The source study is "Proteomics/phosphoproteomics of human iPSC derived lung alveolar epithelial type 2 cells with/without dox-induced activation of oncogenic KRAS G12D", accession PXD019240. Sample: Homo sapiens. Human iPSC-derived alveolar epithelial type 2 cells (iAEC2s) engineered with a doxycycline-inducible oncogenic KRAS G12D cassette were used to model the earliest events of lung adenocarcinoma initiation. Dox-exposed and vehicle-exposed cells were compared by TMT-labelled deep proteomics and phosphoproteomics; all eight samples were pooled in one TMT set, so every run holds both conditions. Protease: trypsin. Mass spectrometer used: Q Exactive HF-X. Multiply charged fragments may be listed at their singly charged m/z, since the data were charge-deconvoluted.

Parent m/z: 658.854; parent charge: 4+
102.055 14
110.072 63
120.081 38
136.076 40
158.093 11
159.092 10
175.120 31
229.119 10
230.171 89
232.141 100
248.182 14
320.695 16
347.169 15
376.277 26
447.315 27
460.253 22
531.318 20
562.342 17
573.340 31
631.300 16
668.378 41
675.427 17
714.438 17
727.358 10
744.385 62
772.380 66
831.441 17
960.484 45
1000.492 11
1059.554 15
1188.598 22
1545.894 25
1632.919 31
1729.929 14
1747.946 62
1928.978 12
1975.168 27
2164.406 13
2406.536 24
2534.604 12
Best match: ERVC(cam)NLIDSGTK(tmt)EGASILLDGR (prob. 0.90)
Modified residues: carbamidomethylation on C4 and a TMT 6/10/11-plex tag on K12
Theoretical neutral mass: 2631.3853 Da
Intensity explained: 52%
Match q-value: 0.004
From protein: Methylmalonate-semialdehyde/malonate-semialdehyde dehydrogenase [acylating], mitochondrial (ALDH6A1, Q02252)
Location: 365-386
Neutral mass: 2631.387 Da
Order taken from the database: E1-L6, G10-I17
Marked peaks:
102.055 a1
158.093 y1-NH3
175.120 y1
230.171 whole tag
232.141 y2
347.169 y3
460.253 y4
573.340 y5
744.385 a6
772.380 b6
1000.492 b8
1545.894 y13
1632.919 y14
1729.929 y15-H2O
1747.946 y15
1928.978 b16-H2O